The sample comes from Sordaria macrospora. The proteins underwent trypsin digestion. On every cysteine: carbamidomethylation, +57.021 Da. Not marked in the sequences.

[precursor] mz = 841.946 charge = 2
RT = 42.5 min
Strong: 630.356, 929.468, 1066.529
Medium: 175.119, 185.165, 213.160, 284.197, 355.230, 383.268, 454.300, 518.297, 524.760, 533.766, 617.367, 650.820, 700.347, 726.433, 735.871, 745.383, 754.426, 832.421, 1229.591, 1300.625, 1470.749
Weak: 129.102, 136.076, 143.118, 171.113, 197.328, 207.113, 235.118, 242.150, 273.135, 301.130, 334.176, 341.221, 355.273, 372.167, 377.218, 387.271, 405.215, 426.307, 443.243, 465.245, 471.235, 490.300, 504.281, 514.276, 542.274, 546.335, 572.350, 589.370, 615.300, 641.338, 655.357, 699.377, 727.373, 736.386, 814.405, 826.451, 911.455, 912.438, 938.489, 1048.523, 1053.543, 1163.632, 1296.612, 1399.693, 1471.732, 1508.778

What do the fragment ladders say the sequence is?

With m/z 841.946 and charge 2+, the precursor has a neutral mass of 1681.877 Da.

The y series goes from the C-terminus, and its starting value is water plus a proton (19.018):
y1 175.119: +156.101 = R
y3 387.271: +212.152 = possibly L/I + V
y5 630.356: +243.085 = possibly D + Q, or E + N, or G + W
y6 745.383: +115.027 = a mass that would fit D
y7 832.421: +87.038 = S
y8 929.468: +97.047 = P
y9 1066.529: +137.061 = H
y10 1229.591: +163.062 = Y
y11 1300.625: +71.034 = A
y12 1399.693: +99.068 = V
y13 1470.749: +71.056 = A
Intact peptide (MH+) less the final y ion: 212.14 = possibly L/I + V

b series, read from the N-terminus, beginning at a proton (1.007):
b2 213.160: +212.153 = possibly L/I + V
b3 284.197: +71.037 = A
b4 383.268: +99.071 = V
b5 454.300: +71.032 = A
b6 617.367: +163.067 = Y
b7 754.426: +137.059 = H
b? 1053.543: +299.117 = a gap, not read here
b? 1296.612: +243.069 = possibly D + Q, or E + N
b? 1508.778: +212.166 = possibly L/I + V
Gap between the last b ion and the whole peptide (MH+, less water): 156.10 = R

Sequence with mass gaps: <gap 212.153>AVAYHPS<gap 115.027><gap 243.069><gap 212.166>R.

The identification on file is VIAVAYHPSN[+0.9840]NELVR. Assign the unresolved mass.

VI weighs 212.152, for the gap of 212.153.
N[+0.9840] weighs 115.027, for the gap of 115.027.
NE weighs 243.086, for the gap of 243.069.
LV weighs 212.152, for the gap of 212.166.
Peptide mass: 1681.879 Da (calculated).

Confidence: high
Fragment annotation: 136.08: Y immonium | 143.12: internal-AV-CO | 171.11: internal-AV | 175.12: y1 | 185.17: a2 | 213.16: b2 | 235.12: internal-HP | 242.15: internal-AVA | 273.14: internal-YH-CO | 284.20: b3 | 301.13: internal-YH | 334.18: internal-VAY | 355.27: a4 | 372.17: internal-AYH | 383.27: b4 | 387.27: y3 | 405.22: internal-AVAY | 426.31: a5 | 454.30: b5 | 465.25: y8++ | 471.24: internal-VAYH | 524.76: y9-H2O++ | 533.77: y9++ | 589.37: a6 | 615.30: y10++ | 617.37: b6 | 630.36: y5 | 650.82: y11++ | 700.35: y12++ | 726.43: a7 | 727.37: y6-H2O | 735.87: y13++ | 745.38: y6 | 754.43: b7 | 814.41: y7-H2O | 832.42: y7 | 911.46: y8-H2O | 912.44: y8-NH3 | 929.47: y8 | 1048.52: y9-H2O | 1053.54: b10 | 1066.53: y9 | 1229.59: y10 | 1296.61: b12 | 1300.63: y11 | 1399.69: y12 | 1470.75: y13 | 1508.78: b14